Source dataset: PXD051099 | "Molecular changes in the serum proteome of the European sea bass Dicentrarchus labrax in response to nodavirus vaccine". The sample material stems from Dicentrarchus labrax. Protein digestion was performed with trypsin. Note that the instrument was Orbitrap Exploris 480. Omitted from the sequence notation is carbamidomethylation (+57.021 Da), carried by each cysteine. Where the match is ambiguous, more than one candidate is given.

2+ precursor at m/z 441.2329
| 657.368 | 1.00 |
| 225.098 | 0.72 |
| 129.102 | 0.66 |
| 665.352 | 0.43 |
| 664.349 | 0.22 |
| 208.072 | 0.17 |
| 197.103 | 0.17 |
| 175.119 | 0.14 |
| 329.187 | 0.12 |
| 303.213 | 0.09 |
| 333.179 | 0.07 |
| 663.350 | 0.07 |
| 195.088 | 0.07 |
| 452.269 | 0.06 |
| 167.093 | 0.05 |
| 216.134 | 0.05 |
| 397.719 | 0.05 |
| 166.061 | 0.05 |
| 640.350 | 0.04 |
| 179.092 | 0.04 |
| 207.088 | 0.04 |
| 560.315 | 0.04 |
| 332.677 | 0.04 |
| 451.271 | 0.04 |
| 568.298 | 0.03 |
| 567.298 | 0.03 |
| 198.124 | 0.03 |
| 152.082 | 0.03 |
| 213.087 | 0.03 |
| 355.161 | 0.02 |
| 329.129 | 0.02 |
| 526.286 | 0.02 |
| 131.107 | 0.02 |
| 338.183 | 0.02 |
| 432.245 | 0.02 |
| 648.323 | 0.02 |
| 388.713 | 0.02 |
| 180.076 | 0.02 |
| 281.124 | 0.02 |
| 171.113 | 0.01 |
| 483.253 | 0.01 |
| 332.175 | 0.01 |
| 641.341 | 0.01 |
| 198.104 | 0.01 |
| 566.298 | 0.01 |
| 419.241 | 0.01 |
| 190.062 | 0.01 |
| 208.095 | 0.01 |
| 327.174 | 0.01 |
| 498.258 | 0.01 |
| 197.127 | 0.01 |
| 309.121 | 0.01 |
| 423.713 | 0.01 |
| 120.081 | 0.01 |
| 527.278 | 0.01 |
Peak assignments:
| m/z | ion |
|---|---|
| 175.119 | y1 |
| 197.103 | a2 |
| 207.088 | b2-H2O |
| 225.098 | b2 |
| 281.124 | b5-H2O^2 |
| 303.213 | y2 |
| 329.187 | y5^2 |
| 355.161 | int(PQE) |
| 388.713 | y6-H2O^2 |
| 397.719 | y6^2 |
| 483.253 | int(PQEK) |
| 560.315 | y4 |
| 657.368 | y5 |
Ranking:
  SHPQEKR [95%]
Molecular formula: C36H60N14O12 | Monoisotopic mass: 880.4515 Da | Precursor mass error: -0.3 ppm | Bond coverage: 5 of 6 | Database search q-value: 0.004